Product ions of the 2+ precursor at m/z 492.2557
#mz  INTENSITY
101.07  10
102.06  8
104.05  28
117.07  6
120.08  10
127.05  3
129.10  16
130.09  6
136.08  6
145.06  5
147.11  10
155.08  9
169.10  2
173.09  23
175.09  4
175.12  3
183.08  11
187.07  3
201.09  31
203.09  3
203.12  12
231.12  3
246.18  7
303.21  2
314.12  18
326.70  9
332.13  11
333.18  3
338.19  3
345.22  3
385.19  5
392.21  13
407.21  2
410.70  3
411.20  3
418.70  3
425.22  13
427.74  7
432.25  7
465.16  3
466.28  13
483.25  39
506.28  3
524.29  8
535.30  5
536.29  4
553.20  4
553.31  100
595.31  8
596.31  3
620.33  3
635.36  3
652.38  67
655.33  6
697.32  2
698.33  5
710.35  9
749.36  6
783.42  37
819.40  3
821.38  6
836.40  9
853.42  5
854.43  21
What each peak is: y1 +K 147.11 | y2 +R 303.21 | y3 +Y 466.28 | y4 +S 553.31 | y5 +V 652.38 | y5++ 326.70 | y6 +M 783.42 | y6++ 392.21 | y7++ +A 427.74 | b2 +EA 201.09 | b3 +M 332.13 | y1-H2O 129.10 | y1-NH3 130.09 | y4-H2O 535.30 | y4-NH3 536.29 | y5-NH3 635.36 | b2-H2O 183.08 | b3-H2O 314.12 | a1 102.06 | a2 173.09 | precursor-H2O++ 483.25 | int AM-CO 175.09 | int AM 203.09 | int MV-CO 203.12 | int MV 231.12 | int VSYR 506.28 | imm(M) 104.05 | imm(Y) 136.08
Peptide call: EAMVSYRK [firm, 99%]
Theoretical neutral mass: 982.4906 Da
Share of listed intensity explained: 71%
Backbone bonds with an ion: 7 of 7
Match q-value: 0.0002
Precursor neutral mass: 982.497 Da

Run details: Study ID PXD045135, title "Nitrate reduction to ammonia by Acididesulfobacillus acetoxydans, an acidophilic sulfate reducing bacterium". This one is from Acididesulfobacillus acetoxydans. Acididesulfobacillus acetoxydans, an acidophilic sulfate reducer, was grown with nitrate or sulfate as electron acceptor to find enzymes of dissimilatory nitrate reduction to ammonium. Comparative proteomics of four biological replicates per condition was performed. Sample details: strain: DSM 29876; material: cells; medium: anoxic basal medium with glycerol and yeast extract; time: mid-exponential phase; treatment: nitrate as electron acceptor (20 mM nitrate). Digestion: trypsin. The spectra come from Orbitrap Exploris 480, and fragmentation was by HCD.